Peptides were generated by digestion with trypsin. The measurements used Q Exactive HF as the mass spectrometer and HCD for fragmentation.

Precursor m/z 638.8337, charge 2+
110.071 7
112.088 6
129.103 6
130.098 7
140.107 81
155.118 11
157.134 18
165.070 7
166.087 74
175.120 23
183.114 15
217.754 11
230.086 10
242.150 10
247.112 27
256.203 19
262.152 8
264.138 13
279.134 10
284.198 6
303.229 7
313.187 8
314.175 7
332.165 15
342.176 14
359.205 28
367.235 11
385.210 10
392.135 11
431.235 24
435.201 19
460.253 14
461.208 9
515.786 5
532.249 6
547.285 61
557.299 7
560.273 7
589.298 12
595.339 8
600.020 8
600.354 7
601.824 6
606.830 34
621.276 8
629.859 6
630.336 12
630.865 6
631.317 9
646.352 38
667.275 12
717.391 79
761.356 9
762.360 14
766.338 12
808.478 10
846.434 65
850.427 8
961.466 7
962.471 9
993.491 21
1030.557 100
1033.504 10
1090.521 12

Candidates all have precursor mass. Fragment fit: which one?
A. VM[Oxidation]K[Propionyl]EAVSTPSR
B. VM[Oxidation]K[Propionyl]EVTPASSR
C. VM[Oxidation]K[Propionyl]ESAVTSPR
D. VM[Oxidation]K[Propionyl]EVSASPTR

A; VM[Oxidation]K[Propionyl]EAVSTPSR. b and y ions matched in the spectrum: 15 for A, 11 for B, 11 for C and 11 for D.

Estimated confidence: 0.90
Ions assigned: 112.09 is immonium R-NH3; 175.12 is y1+; 183.11 is b2-CH4SO+; 247.11 is b2+; 262.15 is y2+; 314.18 is internal K[Propionyl]E; 332.17 is internal M[Oxidation]K[Propionyl]; 342.18 is y3-NH3+; 359.21 is y3+; 367.24 is b3-CH4SO+; 385.21 is internal K[Propionyl]EA; 431.24 is b3+; 460.25 is y4+; 461.21 is internal M[Oxidation]K[Propionyl]E; 515.79 is y9++; 532.25 is internal M[Oxidation]K[Propionyl]EA; 547.29 is y5+; 557.30 is y10-CH4SO++; 560.27 is b4+; 589.30 is y10++; 606.83 is prec-CH4SO++; 631.32 is b5+; 646.35 is y6+; 717.39 is y7+; 846.43 is y8+; 1030.56 is y9+